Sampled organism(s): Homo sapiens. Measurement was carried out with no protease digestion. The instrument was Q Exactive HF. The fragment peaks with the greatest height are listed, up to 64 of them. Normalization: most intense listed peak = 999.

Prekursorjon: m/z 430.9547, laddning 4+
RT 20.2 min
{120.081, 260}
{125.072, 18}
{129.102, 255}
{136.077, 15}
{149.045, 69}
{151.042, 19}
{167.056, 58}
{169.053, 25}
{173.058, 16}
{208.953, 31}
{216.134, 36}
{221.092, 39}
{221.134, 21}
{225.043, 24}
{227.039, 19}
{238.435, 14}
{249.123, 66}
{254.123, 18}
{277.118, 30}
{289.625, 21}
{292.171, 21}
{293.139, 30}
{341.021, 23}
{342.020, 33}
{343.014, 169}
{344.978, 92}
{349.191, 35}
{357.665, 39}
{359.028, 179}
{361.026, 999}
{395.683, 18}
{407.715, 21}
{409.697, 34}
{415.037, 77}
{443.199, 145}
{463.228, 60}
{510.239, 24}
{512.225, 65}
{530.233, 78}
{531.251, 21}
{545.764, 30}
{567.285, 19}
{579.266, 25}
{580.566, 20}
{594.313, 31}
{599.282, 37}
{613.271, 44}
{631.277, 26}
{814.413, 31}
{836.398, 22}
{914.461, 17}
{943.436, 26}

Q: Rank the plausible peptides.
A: {"NRGDSTFESKSYKMA": "99%"}

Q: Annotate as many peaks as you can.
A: 120.081 = imm(F); 443.199 = b4; 530.233 = b5; 512.225 = b5-H2O; 463.228 = y8-H2O^2; 613.271 = b6-H2O; 221.092 = y2; 599.282 = y5; 349.191 = y3; 814.413 = y7; 545.764 = y9^2; 631.277 = b6; 943.436 = y8; 510.239 = SYKM internal; 407.715 = y7^2; 254.123 = b2-NH3; 136.077 = b2^2

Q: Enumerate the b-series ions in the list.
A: b2, b4, b5 and b6.

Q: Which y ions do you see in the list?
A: y2, y3, y5, y7, y8 and y9.

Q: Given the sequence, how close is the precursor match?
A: The calculated m/z comes out at 430.9544, for an error of +0.6 ppm.

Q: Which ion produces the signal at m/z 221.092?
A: That peak, m/z 221.092, is y2: the last 2 residues (MA), charge 1+.